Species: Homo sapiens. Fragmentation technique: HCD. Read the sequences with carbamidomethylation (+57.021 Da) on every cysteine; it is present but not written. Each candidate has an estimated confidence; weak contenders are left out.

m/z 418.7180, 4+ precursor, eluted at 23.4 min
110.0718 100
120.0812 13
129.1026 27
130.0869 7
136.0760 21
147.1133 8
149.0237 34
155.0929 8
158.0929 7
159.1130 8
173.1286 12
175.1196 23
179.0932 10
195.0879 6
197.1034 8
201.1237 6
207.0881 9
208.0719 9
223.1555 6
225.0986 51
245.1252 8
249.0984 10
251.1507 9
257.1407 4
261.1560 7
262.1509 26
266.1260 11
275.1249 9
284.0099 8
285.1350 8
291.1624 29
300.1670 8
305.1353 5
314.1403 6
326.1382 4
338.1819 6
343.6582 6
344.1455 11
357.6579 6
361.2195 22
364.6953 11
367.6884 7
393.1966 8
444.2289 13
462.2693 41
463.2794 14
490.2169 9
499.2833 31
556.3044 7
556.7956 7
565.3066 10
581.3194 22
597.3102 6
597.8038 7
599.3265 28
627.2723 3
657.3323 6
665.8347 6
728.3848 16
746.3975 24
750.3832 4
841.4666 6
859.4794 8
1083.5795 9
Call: VSHHQSHLFHTVSR, 0.99
Matched intensity: 65%; Backbone bonds with an ion: 8 of 13; Protein: Carbohydrate sulfotransferase 9 (CHST9, Q7L1S5); Species: Homo sapiens
Fragment ions:
110.0718 100 imm H
120.0812 13 imm F
129.1026 27 ?
130.0869 7 ?
136.0760 21 ?
147.1133 8 ?
149.0237 34 ?
155.0929 8 ?
158.0929 7 y1-NH3
159.1130 8 a2
173.1286 12 internal TV-CO
175.1196 23 y1
179.0932 10 ?
195.0879 6 ?
197.1034 8 b5^3
201.1237 6 internal TV
207.0881 9 internal SH-H2O
208.0719 9 ?
223.1555 6 internal HL-CO
225.0986 51 internal SH
245.1252 8 y2-NH3
249.0984 10 ?
251.1507 9 internal HL
257.1407 4 internal FH-CO
261.1560 7 ?
262.1509 26 y2
266.1260 11 internal HQ
275.1249 9 internal HH
284.0099 8 ?
285.1350 8 internal FH
291.1624 29 y5-H2O^2
300.1670 8 y5^2
305.1353 5 ?
314.1403 6 ?
326.1382 4 ?
338.1819 6 internal SHL
343.6582 6 ?
344.1455 11 ?
357.6579 6 ?
361.2195 22 y3
364.6953 11 y6-H2O^2
367.6884 7 ?
393.1966 8 ?
444.2289 13 ?
462.2693 41 y4
463.2794 14 ?
490.2169 9 internal SHHQ
499.2833 31 ?
556.3044 7 ?
556.7956 7 ?
565.3066 10 ?
581.3194 22 y5-H2O
597.3102 6 y10-H2O^2
597.8038 7 y10-NH3^2
599.3265 28 y5
627.2723 3 ?
657.3323 6 ?
665.8347 6 y11-H2O^2
728.3848 16 y6-H2O
746.3975 24 y6
750.3832 4 ?
841.4666 6 y7-H2O
859.4794 8 y7
1083.5795 9 y9